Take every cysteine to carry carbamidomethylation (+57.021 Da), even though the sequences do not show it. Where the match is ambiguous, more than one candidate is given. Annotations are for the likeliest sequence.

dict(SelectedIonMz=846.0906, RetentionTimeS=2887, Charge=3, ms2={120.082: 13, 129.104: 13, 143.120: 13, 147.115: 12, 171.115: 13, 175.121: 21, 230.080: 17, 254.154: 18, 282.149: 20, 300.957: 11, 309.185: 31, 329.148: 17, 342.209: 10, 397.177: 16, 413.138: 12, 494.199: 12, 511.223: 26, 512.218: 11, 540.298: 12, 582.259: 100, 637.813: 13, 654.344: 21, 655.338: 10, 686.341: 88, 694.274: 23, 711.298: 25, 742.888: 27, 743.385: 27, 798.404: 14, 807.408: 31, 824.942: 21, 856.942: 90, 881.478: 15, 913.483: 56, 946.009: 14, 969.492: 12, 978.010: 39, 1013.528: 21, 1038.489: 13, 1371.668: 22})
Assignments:
175.121,y1
540.298,y4
1038.489,y8
637.813,y10++
1371.668,y11
686.341,y11++
742.888,y12++
807.408,y13++
856.942,y14++
913.483,y15++
978.010,y16++
1013.528,y17++
282.149,b3
397.177,b4
511.223,b5
582.259,b6
711.298,b7
654.344,y11-CH4SO++
798.404,y13-H2O++
824.942,y14-CH4SO++
946.009,y16-CH4SO++
969.492,y16-NH3++
494.199,b5-NH3
694.274,b7-NH3
254.154,a3
143.120,internal-AV-CO
171.115,internal-AV
230.080,internal-DN
329.148,internal-VDN
342.209,internal-EIV
743.385,y12++ M+1
First choice: [-17.0265]-QAVDNAEIVELPHVM[+15.9949]VHDEVHR
Assignment confidence: 99%
PTMs: cyclisation to pyroglutamate on the N-terminus and oxidation on M15
Mass error: +12.7 ppm

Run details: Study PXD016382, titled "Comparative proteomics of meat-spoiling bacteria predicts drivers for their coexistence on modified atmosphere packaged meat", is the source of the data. The sample: material: bacterial cells; medium: meat simulation medium; time: exponential growth phase. enzyme=trypsin. MS/MS on Q Exactive HF-X, fragmentation by HCD.